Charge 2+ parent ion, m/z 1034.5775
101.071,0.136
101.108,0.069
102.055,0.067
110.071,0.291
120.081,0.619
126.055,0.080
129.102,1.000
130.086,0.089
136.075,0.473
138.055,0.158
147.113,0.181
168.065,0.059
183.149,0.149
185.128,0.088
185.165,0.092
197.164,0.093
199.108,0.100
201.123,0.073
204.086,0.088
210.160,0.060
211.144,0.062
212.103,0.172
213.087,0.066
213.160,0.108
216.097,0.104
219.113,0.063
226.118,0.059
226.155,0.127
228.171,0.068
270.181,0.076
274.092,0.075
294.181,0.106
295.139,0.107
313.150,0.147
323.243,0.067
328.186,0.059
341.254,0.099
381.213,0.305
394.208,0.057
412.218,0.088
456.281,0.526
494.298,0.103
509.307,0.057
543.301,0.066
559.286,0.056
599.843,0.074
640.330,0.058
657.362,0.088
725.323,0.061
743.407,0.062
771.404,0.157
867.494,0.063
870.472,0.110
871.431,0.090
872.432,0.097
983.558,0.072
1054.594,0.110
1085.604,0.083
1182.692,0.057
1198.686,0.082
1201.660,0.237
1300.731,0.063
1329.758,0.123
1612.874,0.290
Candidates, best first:
1) KVLDPNTVFALVNYISFK (confidence 99%)
PTMs: none; Molecular formula: C99H154N22O26; Calculated monoisotopic mass: 2067.1405 Da; Mass error: -0.0 ppm; Bond coverage: 14 of 17; Source protein: Alpha-1-antiproteinase (SERPINA1, P34955); Location: 196-213; Observed mass: 2067.140 Da
Annotation: y1-H2O 129.102; F immonium 120.081; b4 456.281; Y immonium 136.075; y3 381.213; y14 1612.874; y10 1201.660; y1 147.113; internal-PN 212.103; y6 771.404; internal-PNT 313.150; y7 870.472; y9 1054.594; internal-VL 213.160; internal-PNT-H2O 295.139; y2 294.181; internal-NT 216.097; y4 494.298; b3 341.254; internal-VL-CO 185.165; y1-NH3 130.086; internal-PNTV 412.218; internal-AL 185.128; y5 657.362; b10 1085.604; b11 1198.686; b11²⁺ 599.843; internal-TV 201.123; y8 983.558; a1 101.108; b2 228.171; b3-H2O 323.243; b10²⁺ 543.301; internal-DP 213.087; y11 1300.731; internal-FA 219.113; b8 867.494; b2-NH3 211.144; b2-H2O 210.160; internal-VLD 328.186; y5-NH3 640.330; internal-PNTVF 559.286

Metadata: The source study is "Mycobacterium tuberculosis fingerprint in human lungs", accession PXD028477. Species listed for the study: Homo sapiens and Mycobacterium tuberculosis H37Rv. The sample: material: exhaled breath condensate; extract: total protein, trypsin digest. Peptides were generated by digestion with trypsin. The instrument in this experiment was Q Exactive HF-X.